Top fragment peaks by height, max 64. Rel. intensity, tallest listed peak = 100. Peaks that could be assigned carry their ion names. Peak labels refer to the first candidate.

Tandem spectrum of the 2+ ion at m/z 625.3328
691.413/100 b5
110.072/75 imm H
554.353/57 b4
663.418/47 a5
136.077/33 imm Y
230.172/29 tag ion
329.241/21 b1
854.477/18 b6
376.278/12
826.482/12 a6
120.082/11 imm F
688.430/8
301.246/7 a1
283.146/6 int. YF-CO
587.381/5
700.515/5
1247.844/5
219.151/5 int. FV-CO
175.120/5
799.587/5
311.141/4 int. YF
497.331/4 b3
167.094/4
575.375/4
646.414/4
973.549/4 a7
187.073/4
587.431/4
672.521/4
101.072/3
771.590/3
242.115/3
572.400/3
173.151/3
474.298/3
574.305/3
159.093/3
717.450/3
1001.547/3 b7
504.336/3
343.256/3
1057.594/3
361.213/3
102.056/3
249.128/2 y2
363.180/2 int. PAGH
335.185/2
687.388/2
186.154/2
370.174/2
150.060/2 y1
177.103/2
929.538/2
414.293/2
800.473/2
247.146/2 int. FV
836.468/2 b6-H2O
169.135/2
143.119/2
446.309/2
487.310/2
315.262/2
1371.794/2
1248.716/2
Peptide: (+229.16)-VPAGHYFVM
Confidence: near certain
Elemental formula: C57[13C]4H89N12[15N]O13S; Calculated monoisotopic mass: 1248.6528 Da; Precursor error: -1.4 ppm; Backbone bonds with an ion: 7 of 8; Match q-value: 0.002; Neutral mass: 1248.651 Da

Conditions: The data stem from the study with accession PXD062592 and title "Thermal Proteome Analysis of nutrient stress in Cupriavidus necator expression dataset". The biological material was derived from Cupriavidus necator H16. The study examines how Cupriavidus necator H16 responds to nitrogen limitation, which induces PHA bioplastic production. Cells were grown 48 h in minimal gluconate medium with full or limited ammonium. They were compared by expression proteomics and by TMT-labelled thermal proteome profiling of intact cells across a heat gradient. Sample details: strain: H16; material: cells. The sample was digested using trypsin. Instrument used: Q Exactive. Note that fragments of known charge are reported as if singly charged.